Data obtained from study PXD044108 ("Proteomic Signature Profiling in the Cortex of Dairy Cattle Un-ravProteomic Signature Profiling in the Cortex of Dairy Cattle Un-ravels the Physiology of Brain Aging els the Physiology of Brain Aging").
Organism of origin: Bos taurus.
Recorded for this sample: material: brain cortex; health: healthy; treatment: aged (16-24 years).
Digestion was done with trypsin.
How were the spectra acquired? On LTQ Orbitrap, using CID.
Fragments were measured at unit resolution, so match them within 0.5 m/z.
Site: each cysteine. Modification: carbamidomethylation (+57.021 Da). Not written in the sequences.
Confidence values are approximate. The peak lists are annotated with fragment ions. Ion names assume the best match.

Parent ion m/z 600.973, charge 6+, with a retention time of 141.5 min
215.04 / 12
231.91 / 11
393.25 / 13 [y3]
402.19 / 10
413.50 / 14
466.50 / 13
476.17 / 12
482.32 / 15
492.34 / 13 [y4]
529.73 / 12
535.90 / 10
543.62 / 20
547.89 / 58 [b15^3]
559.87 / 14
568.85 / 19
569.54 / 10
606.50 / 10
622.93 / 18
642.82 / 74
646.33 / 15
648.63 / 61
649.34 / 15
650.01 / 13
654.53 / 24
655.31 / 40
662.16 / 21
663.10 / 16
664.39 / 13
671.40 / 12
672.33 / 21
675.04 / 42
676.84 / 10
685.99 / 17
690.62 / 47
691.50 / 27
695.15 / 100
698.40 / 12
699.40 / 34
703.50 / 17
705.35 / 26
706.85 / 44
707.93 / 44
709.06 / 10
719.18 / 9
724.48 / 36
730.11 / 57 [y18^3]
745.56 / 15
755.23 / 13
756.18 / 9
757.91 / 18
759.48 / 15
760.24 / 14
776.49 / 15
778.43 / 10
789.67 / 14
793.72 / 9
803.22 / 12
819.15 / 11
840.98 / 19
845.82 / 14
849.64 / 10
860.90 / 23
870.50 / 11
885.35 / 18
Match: ACVVHGSDLKDMTPEQLDDILKYHTEIVFAR
Estimated confidence: strong
Molecular formula: C158H250N42O50S2
Calculated mass: 3599.7752 Da
Matched intensity: 10%
Bond coverage: 4 of 30
Species: Bos taurus
Precursor neutral mass: 3599.794 Da